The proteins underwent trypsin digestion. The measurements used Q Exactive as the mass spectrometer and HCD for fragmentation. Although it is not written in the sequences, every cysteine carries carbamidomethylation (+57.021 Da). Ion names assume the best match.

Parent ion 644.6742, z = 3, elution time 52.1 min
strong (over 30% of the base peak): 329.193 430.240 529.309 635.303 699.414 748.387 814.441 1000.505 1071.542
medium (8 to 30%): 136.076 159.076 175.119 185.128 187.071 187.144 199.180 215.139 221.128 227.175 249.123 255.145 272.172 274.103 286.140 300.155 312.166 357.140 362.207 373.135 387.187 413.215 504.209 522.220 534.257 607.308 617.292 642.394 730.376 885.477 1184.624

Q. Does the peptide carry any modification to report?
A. No reportable modification.

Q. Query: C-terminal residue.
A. R, that is, arginine.

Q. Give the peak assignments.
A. 175.119 y1, 272.172 y2, 329.193 y3, 430.240 y4, 529.309 y5, 642.394 y6, 699.414 y7, 814.441 y8, 885.477 y9, 1000.505 y10, 1071.542 y11, 1184.624 y12, 215.139 b2, 387.187 b4, 635.303 b6, 748.387 b7, 255.145 y2-NH3, 312.166 y3-NH3, 413.215 y4-NH3, 617.292 b6-H2O, 730.376 b7-H2O, 187.144 a2, 607.308 a6, 159.076 int. TG, 185.128 int. IA, 187.071 int. AD, 199.180 int. II-CO, 221.128 int. TF-CO, 227.175 int. II, 249.123 int. TF, 274.103 int. TGD, 286.140 int. DGL, 300.155 int. IAD, 362.207 int. TFI, 373.135 int. ADAD

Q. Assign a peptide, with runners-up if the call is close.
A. ITGDTFIIADADGLVTGPR
P(correct): 99%
Runners-up: none close